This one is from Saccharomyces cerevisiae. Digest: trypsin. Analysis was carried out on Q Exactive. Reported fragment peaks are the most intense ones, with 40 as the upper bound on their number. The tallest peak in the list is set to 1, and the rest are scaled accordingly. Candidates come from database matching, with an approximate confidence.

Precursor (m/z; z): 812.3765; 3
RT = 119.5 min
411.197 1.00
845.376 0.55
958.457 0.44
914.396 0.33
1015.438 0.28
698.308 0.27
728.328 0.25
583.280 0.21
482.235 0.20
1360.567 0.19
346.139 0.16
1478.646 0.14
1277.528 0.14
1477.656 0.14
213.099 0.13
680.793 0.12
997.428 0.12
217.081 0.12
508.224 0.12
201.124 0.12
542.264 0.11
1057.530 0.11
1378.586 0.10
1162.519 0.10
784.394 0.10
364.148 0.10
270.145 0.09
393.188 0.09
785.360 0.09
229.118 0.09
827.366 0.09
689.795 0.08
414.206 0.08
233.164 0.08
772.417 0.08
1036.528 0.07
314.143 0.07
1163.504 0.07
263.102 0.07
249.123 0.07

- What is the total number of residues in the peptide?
  Residue count: 22.

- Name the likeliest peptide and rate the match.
  RQEQGEGETFDTVIFDTAPTGH (almost certain, 99%)

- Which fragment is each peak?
  411.20 y4+, 845.38 y8+, 958.46 y9+, 914.40 b8+, 1015.44 b9+, 698.31 y7+, 728.33 b6+, 583.28 y6+, 482.24 y5+, 1360.57 b12-H2O+, 346.14 TFD-H2O internal, 1478.65 b13+ M+1, 1277.53 b11+, 1477.66 b13+, 213.10 y2+, 680.79 b12-H2O++, 997.43 b9-H2O+, 217.08 DT internal, 508.22 b9++, 201.12 TV internal, 542.26 b4+, 1057.53 y10+, 1378.59 b12+, 1162.52 b10+, 364.15 TFD internal, 270.15 TAP internal, 393.19 y4-H2O+, 785.36 b7+, 827.37 y8-H2O+, 689.80 b12++, 414.21 b3+, 314.14 y3+, 263.10 FD internal, 249.12 TF internal

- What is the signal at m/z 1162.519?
  The ion at m/z 1162.519 is b10+, corresponding to the first 10 residues (RQEQGEGETF), charge 1+.

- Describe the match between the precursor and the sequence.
  Calculated m/z 812.3752 implies an error of +1.6 ppm.

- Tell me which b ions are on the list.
  b3, b4, b6, b7, b8, b9, b10, b11, b12 and b13.